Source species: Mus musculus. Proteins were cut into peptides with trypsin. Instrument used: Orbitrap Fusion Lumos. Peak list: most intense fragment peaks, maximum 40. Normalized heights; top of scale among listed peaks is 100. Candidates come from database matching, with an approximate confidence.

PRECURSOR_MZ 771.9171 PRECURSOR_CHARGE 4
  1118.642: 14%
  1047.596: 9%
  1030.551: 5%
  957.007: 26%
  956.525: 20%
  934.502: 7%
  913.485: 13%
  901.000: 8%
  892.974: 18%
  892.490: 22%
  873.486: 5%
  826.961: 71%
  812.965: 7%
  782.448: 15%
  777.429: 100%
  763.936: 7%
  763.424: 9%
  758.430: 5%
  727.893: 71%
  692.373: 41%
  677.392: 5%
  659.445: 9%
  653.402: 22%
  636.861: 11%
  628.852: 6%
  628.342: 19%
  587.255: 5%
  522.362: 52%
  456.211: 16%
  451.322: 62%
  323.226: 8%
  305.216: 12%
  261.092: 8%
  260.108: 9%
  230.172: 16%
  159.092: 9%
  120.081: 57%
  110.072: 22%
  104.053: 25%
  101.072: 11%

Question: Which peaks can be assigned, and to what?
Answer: 101.07 is imm(Q), 104.05 is imm(M), 110.07 is imm(H), 120.08 is imm(F), 260.11 is MQ internal, 261.09 is ME internal, 305.22 is intact tag, 451.32 is y1, 522.36 is y2, 628.34 is b9++, 653.40 is y3, 677.39 is b4, 692.37 is b10++, 727.89 is b11++, 777.43 is b12++, 782.45 is y4, 826.96 is b13++, 892.49 is b14++, 913.49 is y5, 934.50 is b6, 956.53 is b15++, 1030.55 is b7-NH3, 1047.60 is b7

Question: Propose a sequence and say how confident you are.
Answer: {"(+304.21)-GALMEQIAHQAVVMQFIMEMAK(+304.21)": 0.99}

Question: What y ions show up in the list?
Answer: y1, y2, y3, y4 and y5.

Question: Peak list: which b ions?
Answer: b4, b6, b7, b9, b10, b11, b12, b13, b14 and b15.